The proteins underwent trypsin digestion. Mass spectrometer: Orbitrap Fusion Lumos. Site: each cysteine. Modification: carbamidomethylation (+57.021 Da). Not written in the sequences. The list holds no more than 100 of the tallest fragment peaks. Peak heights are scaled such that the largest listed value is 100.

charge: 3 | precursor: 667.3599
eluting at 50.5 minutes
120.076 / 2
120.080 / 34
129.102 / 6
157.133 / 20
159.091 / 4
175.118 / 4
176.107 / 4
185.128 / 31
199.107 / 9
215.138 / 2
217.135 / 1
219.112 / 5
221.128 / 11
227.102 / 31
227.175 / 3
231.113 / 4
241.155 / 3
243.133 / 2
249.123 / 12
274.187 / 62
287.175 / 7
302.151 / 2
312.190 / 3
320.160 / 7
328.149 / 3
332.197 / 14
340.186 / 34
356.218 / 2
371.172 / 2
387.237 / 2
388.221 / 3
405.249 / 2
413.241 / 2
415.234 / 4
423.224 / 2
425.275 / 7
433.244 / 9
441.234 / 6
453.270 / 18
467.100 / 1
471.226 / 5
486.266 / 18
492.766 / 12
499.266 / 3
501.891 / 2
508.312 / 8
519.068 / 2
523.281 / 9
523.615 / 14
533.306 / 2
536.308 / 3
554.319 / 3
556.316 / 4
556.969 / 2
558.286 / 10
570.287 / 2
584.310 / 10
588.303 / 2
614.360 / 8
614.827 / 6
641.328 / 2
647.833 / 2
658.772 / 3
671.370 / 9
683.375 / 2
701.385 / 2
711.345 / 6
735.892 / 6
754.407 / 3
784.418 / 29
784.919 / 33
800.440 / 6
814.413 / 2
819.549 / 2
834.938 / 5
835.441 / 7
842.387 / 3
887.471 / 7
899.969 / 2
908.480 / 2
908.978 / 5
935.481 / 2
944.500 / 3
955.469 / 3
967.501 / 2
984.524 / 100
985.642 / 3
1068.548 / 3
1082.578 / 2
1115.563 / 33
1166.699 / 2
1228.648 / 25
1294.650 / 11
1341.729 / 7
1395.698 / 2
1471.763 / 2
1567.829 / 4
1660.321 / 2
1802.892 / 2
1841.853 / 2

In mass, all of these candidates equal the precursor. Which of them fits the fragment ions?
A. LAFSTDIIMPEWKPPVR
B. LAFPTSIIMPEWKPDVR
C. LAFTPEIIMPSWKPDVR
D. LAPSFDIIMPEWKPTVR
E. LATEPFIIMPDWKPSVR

C.

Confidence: near certain, 99%
Identified fragments: 984.524 = y8, 274.187 = y2, 120.080 = imm. F, 340.186 = int PEI, 1115.563 = y9, 784.919 = y13(2+) M+1, 185.128 = b2, 227.102 = int PE, 784.418 = y13(2+), 1228.648 = y10, 157.133 = a2, 486.266 = y4, 453.270 = int PEII, 332.197 = b3, 492.766 = y8(2+), 249.123 = int FT, 221.128 = int FT-28, 584.310 = int PEIIM, 558.286 = y9(2+), 199.107 = int TP, 671.370 = y11(2+), 433.244 = b4, 614.360 = y5, 887.471 = y7, 1341.729 = y11, 320.160 = int AFT, 835.441 = y14(2+) M+1, 800.440 = y6, 735.892 = y12(2+), 441.234 = int TPEI, 614.827 = y10(2+), 711.345 = int PSWKPD, 834.938 = y14(2+), 219.112 = int AF, 175.118 = y1, 159.091 = imm. W, 231.113 = int FT-18, 1567.829 = y13, 415.234 = b4-18, 328.149 = int TPE, 499.266 = int PSWK, 227.175 = int II, 754.407 = b7-18, 302.151 = int AFT-18, 899.969 = y15-17(2+), 371.172 = int PSW, 356.218 = int EII, 967.501 = y8-17, 243.133 = int EI, 908.480 = y15(2+), 641.328 = b6-18, 405.249 = a4, 935.481 = y16-17(2+), 215.138 = int EI-28